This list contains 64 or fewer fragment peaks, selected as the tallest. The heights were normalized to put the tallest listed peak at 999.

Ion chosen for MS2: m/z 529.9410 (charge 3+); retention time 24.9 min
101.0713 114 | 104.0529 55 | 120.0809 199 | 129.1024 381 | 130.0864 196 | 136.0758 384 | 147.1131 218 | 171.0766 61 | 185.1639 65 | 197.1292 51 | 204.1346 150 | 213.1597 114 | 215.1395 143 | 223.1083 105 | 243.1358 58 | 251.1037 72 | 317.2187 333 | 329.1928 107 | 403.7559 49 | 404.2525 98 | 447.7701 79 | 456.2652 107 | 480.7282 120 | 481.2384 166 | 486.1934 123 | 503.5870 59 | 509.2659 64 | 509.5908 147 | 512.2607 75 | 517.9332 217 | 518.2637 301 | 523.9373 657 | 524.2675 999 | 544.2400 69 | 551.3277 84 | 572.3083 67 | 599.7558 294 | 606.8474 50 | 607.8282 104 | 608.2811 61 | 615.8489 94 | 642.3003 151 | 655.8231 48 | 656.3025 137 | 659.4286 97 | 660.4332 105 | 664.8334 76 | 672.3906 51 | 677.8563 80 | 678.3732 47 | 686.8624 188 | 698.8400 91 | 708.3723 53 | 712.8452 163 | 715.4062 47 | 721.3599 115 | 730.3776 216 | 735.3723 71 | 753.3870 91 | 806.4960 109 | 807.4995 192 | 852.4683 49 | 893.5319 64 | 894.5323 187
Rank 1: QSGTAYKVDVQLLK plus a calcium ion in place of two protons (+37.947 Da), site not determined 0.90
Neutral mass: 1586.801 Da
Ions assigned: 524.2675 -> prec-NH3(3+), 523.9373 -> prec-H2O(3+), 136.0758 -> immonium Y, 129.1024 -> y1-H2O, 599.7558 -> b11-NH3(2+), 147.1131 -> y1, 730.3776 -> y13(2+), 130.0864 -> y1-NH3, 686.8624 -> y12(2+), 712.8452 -> b13-NH3(2+), 656.3025 -> b12-NH3(2+), 486.1934 -> b9-NH3(2+), 721.3599 -> b13(2+), 101.0713 -> a1, 607.8282 -> y10(2+), 753.3870 -> y6, 677.8563 -> y12-H2O(2+), 735.3723 -> y6-H2O, 544.2400 -> b10(2+), 572.3083 -> y9(2+)

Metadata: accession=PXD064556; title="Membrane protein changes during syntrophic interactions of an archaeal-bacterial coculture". Organisms in this study: Nitratidesulfovibrio vulgaris str. Hildenborough and Methanococcus maripaludis S2. The study examines how membrane proteins change when the methanogenic archaeon Methanococcus maripaludis grows in syntrophic coculture with the bacterium Desulfovibrio vulgaris. Monocultures of each partner and cocultures were grown anaerobically in CCMA medium to stationary phase, in 5 biological replicates each, and analysed by label-free proteomics. Experimental condition: treatment: monoculture; material: whole cells; medium: CCMA medium, anaerobic, 37 °C; time: stationary phase. The proteins underwent trypsin digestion. Fragment spectra were generated by HCD and measured on Orbitrap Exploris 480.